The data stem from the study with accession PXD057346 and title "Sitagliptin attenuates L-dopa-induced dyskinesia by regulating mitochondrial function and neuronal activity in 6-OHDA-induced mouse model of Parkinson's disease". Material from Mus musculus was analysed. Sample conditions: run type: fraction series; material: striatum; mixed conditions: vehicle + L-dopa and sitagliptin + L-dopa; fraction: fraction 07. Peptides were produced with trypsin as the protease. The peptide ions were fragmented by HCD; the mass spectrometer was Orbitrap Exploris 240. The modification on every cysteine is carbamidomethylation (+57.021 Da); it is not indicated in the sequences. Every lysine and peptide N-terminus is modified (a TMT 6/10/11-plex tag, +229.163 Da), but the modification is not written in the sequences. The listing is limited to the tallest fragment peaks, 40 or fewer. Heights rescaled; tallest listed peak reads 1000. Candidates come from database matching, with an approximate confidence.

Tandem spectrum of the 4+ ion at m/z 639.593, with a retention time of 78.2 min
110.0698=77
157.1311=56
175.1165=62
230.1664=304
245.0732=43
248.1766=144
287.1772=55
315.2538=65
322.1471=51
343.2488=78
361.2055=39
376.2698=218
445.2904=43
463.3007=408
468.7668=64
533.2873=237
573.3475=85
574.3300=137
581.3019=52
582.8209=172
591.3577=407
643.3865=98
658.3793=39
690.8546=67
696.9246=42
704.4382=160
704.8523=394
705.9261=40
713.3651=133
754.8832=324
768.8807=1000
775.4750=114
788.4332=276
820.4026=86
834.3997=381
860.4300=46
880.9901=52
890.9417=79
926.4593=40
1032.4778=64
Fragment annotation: 376.2698 = y(1)+ +K | 463.3007 = y(2)+ +S | 591.3577 = y(3)+ +Q | 704.4382 = y(4)+ +I | 775.4750 = y(5)+ +A | 574.3300 = y(8)++ +QML | 361.2055 = b(1)+ +M | 468.7668 = b(4)++ +SMK | 533.2873 = b(5)++ +E | 582.8209 = b(6)++ +V | 704.8523 = b(8)++ +DE | 768.8807 = b(9)++ +Q | 834.3997 = b(10)++ +M | 890.9417 = b(11)++ +L | 926.4593 = b(12)++ +A | 445.2904 = y(2)-H2O+ | 573.3475 = y(3)-H2O+ | 287.1772 = y(3)-H2O++ | 245.0732 = int. DE | 230.1664 = tag ion
Top candidate: MSMKEVDEQMLAIQSK, probability 0.99
Modifications: only the fixed ones; Formula: C101[13C]12H194N23[15N]3O33S3; Share of listed intensity explained: 70%; Bond coverage: 12 of 15; From protein: Tubulin beta-3 chain (Tubb3, Q9ERD7); Residues: 321-336; Taxon: Mus musculus; Order taken from the database: S2-K4, D7-E8